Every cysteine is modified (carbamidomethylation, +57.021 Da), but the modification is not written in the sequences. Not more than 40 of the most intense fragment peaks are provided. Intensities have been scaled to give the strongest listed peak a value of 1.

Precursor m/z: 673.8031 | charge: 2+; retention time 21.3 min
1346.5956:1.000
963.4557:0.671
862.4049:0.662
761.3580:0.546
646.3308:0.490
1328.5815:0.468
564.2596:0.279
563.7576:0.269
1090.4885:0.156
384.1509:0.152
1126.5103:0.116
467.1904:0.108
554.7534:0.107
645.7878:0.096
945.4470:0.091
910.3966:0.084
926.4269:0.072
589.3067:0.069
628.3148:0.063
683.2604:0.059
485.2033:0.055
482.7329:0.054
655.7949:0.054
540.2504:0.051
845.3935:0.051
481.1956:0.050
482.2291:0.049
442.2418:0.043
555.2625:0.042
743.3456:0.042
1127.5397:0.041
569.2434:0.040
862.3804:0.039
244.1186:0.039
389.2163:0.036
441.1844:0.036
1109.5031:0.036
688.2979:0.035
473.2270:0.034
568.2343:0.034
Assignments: 442.24 (y4+) | 589.31 (y5+) | 646.33 (y6+) | 761.36 (y7+) | 862.40 (y8+) | 963.46 (y9+) | 482.23 (y9++) | 1126.51 (y10+) | 563.76 (y10++) | 384.15 (b3+) | 485.20 (b4+) | 628.31 (y6-H2O+) | 743.35 (y7-H2O+) | 945.45 (y9-H2O+) | 473.23 (y9-H2O++) | 1109.50 (y10-NH3+) | 554.75 (y10-H2O++) | 467.19 (b4-H2O+) | 568.23 (b5-H2O+) | 683.26 (b6-H2O+) | 1346.60 (precursor+) | 481.20 (int YTTD) | 482.73 (y9++ isotope) | 564.26 (y10++ isotope)
Putative peptide: GYYTTDGFSAHK
Assignment confidence: almost certain, 99%
Molecular formula: C61H83N15O20 | Monoisotopic mass: 1345.5939 Da | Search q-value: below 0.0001 | Source protein: Vitamin B12 receptor (CCNA_01826, A0A0H3C7I0) | Residues: 209-220 | Protein's organism: Caulobacter vibrioides | Termini: one end was not made by the enzyme | Order not shown by the fragments: G1-Y2, S9-K12

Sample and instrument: Derived from Caulobacter vibrioides NA1000. Recorded for this sample: strain: NA1000; medium: PYE. The protein sample was treated with trypsin for digestion. Spectra were acquired on timsTOF Pro.